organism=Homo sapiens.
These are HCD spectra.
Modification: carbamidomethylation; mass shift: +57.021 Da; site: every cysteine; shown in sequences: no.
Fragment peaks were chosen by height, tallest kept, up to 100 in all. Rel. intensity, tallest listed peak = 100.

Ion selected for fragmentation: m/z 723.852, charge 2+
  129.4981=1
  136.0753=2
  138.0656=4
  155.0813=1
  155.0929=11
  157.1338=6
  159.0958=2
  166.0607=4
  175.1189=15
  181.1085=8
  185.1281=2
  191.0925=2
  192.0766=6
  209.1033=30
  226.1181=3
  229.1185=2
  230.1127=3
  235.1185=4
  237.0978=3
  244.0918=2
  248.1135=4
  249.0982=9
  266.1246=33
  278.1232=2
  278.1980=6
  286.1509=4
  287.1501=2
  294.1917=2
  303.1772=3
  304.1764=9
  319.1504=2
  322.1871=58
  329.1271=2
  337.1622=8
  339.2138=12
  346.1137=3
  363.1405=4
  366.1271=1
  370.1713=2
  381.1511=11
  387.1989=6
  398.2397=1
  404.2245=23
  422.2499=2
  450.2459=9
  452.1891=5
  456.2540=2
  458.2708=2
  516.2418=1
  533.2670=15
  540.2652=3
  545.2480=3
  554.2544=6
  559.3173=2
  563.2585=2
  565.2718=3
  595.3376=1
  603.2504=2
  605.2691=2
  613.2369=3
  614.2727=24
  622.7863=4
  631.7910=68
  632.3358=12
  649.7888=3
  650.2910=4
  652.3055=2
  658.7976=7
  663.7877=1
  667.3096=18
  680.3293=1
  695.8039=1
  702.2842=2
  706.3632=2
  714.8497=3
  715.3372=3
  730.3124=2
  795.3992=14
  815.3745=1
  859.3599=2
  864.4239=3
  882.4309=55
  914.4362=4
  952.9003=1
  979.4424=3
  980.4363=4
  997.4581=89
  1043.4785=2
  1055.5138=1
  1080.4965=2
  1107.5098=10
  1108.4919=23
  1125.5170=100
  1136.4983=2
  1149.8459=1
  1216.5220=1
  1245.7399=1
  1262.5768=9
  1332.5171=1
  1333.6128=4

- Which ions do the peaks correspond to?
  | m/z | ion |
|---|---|
| 175.12 | y1 |
| 303.18 | y2 |
| 404.22 | y3 |
| 533.27 | y4 |
| 632.34 | y5 |
| 795.40 | y6 |
| 882.43 | y7 |
| 997.46 | y8 |
| 1125.52 | y9 |
| 563.26 | y9^2+ |
| 1262.58 | y10 |
| 631.79 | y10^2+ |
| 1333.61 | y11 |
| 667.31 | y11^2+ |
| 185.13 | b2 |
| 322.19 | b3 |
| 450.25 | b4 |
| 565.27 | b5 |
| 652.31 | b6 |
| 815.37 | b7 |
| 914.44 | b8 |
| 1043.48 | b9 |
| 286.15 | y2-NH3 |
| 387.20 | y3-NH3 |
| 516.24 | y4-NH3 |
| 864.42 | y7-H2O |
| 979.44 | y8-H2O |
| 980.44 | y8-NH3 |
| 1107.51 | y9-H2O |
| 1108.49 | y9-NH3 |
| 554.25 | y9-H2O^2+ |
| 622.79 | y10-H2O^2+ |
| 658.80 | y11-NH3^2+ |
| 304.18 | b3-H2O |
| 157.13 | a2 |
| 294.19 | a3 |
| 422.25 | a4 |
| 714.85 | precursor-H2O^2+ |
| 715.34 | precursor-NH3^2+ |
| 181.11 | int(AH-CO) |
| 209.10 | int(AH) |
| 229.12 | int(VE) |
| 230.11 | int(TQ) |
| 244.09 | int(QD) |
| 266.12 | int(HQ) |
| 337.16 | int(AHQ) |
| 366.13 | int(DSY) |
| 381.15 | int(HQD) |
| 452.19 | int(AHQD) |
| 136.08 | imm. Y |

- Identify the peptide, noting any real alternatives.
  1) IAHQDSYVETQR	confident

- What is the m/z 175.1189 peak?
  m/z 175.1189 is assigned as y1, that is, the last residue (R), charge 1+.

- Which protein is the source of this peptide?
  Rho guanine nucleotide exchange factor 18 (ARHGEF18, Q6ZSZ5), residues 1006 to 1017.